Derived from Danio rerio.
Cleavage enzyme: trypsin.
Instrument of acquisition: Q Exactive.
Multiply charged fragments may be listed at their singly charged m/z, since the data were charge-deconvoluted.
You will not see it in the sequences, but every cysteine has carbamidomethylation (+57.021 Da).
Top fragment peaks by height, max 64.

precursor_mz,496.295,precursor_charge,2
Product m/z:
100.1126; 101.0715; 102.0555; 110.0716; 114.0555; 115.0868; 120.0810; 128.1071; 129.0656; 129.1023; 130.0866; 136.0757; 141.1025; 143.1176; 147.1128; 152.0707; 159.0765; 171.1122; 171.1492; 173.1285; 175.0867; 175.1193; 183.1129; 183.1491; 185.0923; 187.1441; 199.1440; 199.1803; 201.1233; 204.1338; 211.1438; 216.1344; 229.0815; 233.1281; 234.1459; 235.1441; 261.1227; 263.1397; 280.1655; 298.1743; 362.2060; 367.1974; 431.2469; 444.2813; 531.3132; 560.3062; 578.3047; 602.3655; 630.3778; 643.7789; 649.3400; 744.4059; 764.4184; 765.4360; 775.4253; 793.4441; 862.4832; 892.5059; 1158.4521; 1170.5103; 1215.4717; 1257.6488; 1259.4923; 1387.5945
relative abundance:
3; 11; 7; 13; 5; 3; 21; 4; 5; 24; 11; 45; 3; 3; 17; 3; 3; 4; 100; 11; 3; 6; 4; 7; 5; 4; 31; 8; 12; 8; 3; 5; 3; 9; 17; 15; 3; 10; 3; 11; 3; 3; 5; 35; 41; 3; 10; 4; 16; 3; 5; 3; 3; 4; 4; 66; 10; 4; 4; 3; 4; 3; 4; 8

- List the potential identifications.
  VVYVSPISK
Estimated probability: 99%

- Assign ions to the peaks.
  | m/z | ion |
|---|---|
| 147.11 | y1 |
| 234.15 | y2 |
| 444.28 | y4 |
| 531.31 | y5 |
| 630.38 | y6 |
| 793.44 | y7 |
| 892.51 | y8 |
| 199.14 | b2 |
| 362.21 | b3 |
| 129.10 | y1-H2O |
| 130.09 | y1-NH3 |
| 216.13 | y2-H2O |
| 171.15 | a2 |
| 173.13 | int IS-CO |
| 183.11 | int IS-H2O |
| 183.15 | int PI-CO |
| 185.09 | int SP |
| 201.12 | int IS |
| 211.14 | int PI |
| 235.14 | int VY-CO |
| 263.14 | int VY |
| 280.17 | int SPI-H2O |
| 298.17 | int SPI |
| 136.08 | imm Y |

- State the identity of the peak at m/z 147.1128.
  The identity of the m/z 147.1128 peak is y1: the last residue (K), charge 1+.

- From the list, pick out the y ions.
  y1, y2, y4, y5, y6, y7 and y8.